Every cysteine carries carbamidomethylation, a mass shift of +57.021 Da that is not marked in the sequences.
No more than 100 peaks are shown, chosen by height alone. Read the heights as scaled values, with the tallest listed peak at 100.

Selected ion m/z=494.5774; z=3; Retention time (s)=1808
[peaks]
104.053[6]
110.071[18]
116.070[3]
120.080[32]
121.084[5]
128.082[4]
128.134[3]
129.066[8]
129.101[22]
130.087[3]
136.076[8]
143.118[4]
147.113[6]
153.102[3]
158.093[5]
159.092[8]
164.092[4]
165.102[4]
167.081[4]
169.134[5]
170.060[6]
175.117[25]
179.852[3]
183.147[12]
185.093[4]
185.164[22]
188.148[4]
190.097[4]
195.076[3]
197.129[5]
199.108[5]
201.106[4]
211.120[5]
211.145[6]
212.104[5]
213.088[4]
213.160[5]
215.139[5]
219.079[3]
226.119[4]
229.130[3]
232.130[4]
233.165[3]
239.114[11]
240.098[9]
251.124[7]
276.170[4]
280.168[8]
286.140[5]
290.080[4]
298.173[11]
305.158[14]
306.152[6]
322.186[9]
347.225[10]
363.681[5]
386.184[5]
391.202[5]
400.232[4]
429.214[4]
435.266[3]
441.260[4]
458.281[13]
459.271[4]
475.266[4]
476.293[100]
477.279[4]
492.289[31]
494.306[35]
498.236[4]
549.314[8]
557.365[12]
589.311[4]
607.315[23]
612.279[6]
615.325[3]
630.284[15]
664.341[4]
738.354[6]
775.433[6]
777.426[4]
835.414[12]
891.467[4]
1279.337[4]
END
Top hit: QQFKDPMDGLFR - confident, 99%
Modified residues: none
Formula: C66H100N18O19S
Calculated monoisotopic mass: 1480.7133 Da
Matched intensity: 30%
Cleavages seen: 7 of 11
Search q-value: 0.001
Order not shown by the fragments: Q1-D5
Matched peaks:
m/z 175.117: y1
m/z 322.186: y2
m/z 435.266: y3
m/z 492.289: y4
m/z 607.315: y5
m/z 738.354: y6
m/z 835.414: y7
m/z 158.093: y1-NH3
m/z 305.158: y2-NH3
m/z 475.266: y4-NH3
m/z 239.114: b2-H2O
m/z 240.098: b2-NH3
m/z 630.284: b5-NH3
m/z 363.681: b6-H2O²⁺
m/z 229.130: a2
m/z 286.140: int(DGL)
m/z 104.053: imm M
m/z 120.080: imm F
m/z 121.084: imm F iso1

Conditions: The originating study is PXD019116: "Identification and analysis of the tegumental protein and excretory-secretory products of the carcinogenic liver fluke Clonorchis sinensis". Species listed for the study: Rattus norvegicus and Clonorchis sinensis. Protein cleavage by trypsin. The data come from LTQ Orbitrap Elite.